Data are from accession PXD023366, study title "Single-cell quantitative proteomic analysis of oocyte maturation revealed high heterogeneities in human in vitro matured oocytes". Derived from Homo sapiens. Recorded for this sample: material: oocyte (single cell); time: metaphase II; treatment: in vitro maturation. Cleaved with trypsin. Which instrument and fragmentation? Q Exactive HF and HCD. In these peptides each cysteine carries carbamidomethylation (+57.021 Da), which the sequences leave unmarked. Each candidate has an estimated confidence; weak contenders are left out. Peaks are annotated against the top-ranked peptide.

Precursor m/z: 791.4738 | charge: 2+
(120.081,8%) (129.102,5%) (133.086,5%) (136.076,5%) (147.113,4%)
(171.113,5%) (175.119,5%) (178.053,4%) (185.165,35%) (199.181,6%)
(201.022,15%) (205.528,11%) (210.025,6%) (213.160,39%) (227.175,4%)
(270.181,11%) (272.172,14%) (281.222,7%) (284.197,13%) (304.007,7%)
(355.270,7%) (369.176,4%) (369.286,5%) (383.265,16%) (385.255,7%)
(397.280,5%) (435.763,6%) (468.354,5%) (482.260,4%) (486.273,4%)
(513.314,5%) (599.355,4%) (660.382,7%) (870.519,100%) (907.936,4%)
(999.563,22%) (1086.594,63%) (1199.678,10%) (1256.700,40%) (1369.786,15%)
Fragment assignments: y7 at 870.519, y9 at 1086.594, y11 at 1256.700, b2 at 213.160, a2 at 185.165, y8 at 999.563, b4 at 383.265, y12 at 1369.786, y2 at 272.172, internal LLG at 284.197, y10 at 1199.678, imm(F) at 120.081, y3 at 385.255, a4 at 355.270, y5 at 660.382, internal LL-CO at 199.181, y7^2+ at 435.763, internal LG at 171.113, y4 at 513.314, y1 at 175.119, internal LLGL at 397.280, internal PIFQ at 486.273, internal LL at 227.175, internal PIFQL at 599.355
Peptide matches:
1. VLLGLSEPIFQLPR: 99%
Modified residues: none | Molecular formula: C75H124N18O19 | Precursor error: +2.5 ppm | Share of listed intensity explained: 81% | Bonds covered: 11 of 13 | Species: Homo sapiens | Observed mass: 1580.933 Da | Order not shown by the fragments: V1-L2, P8-I9